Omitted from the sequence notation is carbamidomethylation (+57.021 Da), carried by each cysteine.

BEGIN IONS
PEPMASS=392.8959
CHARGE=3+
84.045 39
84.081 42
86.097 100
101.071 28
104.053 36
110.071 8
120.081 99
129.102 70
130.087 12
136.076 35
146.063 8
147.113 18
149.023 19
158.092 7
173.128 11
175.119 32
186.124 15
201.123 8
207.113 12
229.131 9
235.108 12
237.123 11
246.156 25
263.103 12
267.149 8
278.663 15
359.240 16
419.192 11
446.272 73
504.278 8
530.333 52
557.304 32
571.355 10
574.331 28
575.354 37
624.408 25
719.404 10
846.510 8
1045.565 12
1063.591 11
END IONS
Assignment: IKDFVQSLAR (firm)
Chemical formula: C53H89N15O15
Explained intensity: 59%
Bonds covered: 7 of 9
Measured neutral mass: 1175.666 Da
Assigned peaks:
84.045  immonium Q-NH3
84.081  immonium K-NH3
86.097  immonium L/I
101.071  immonium Q
120.081  immonium F
158.092  y1-NH3
173.128  int(SL-CO)
175.119  y1
201.123  int(SL)
229.131  y2-NH3
235.108  int(DF-CO)
246.156  y2
263.103  int(DF)
278.663  y5-H2O 2+
359.240  y3
446.272  y4
504.278  b4
557.304  y5-NH3
574.331  y5
1063.591  y9

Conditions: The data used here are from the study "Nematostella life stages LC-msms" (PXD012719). Source organism: Nematostella vectensis. Protease used: trypsin. MS instrument: Q Exactive. The software merged each recognised isotope cluster into one peak at charge 1.